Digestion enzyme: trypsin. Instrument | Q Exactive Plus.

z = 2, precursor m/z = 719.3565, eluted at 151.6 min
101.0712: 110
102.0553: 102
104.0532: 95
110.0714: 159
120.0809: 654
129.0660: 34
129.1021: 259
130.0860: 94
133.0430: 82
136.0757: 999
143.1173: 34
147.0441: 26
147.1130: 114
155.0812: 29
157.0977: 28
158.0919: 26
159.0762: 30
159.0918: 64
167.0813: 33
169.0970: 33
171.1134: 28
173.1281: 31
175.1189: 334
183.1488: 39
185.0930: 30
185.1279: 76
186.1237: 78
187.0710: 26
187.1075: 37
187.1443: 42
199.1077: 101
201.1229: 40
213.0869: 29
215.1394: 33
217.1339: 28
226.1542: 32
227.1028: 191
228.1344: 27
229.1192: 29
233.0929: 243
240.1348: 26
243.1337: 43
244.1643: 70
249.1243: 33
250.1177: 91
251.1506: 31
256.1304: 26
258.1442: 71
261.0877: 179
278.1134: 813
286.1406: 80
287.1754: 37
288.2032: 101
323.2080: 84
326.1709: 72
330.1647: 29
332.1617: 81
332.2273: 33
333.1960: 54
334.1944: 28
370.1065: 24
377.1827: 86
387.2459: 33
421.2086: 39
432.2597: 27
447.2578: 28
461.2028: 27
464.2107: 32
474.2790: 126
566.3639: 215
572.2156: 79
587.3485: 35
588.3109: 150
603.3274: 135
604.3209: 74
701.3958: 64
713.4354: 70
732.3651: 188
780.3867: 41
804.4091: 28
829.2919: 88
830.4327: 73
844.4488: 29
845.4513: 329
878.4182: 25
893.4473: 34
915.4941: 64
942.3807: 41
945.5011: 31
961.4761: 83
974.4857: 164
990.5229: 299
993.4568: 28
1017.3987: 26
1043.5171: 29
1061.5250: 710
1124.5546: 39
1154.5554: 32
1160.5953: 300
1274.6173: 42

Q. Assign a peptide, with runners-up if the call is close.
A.
- YNVSQ[+0.9840]LEEWLR: 99%

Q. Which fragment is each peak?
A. imm E at 102.0553, imm Y at 136.0757, y1-NH3 at 158.0919, imm W at 159.0918, internal-VS-H2O at 169.0970, y1 at 175.1189, internal-VS at 187.1075, internal-Q[+0.9840]L-CO at 215.1394, internal-Q[+0.9840]L at 243.1337, a2 at 250.1177, b2-NH3 at 261.0877, b2 at 278.1134, y2 at 288.2032, internal-SQ[+0.9840]L at 330.1647, b3 at 377.1827, b4 at 464.2107, y3 at 474.2790, y4 at 603.3274, y5 at 732.3651, y6 at 845.4513, y7 at 974.4857, y8-H2O at 1043.5171, y8 at 1061.5250, y9 at 1160.5953, y10 at 1274.6173

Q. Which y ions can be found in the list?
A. y1, y2, y3, y4, y5, y6, y7, y8, y9 and y10.

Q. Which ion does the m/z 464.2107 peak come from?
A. It is b4 at m/z 464.2107: the first 4 residues (YNVS), charge 1+.

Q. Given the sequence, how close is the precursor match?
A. The m/z calculates to 719.3541, so the error is +3.4 ppm.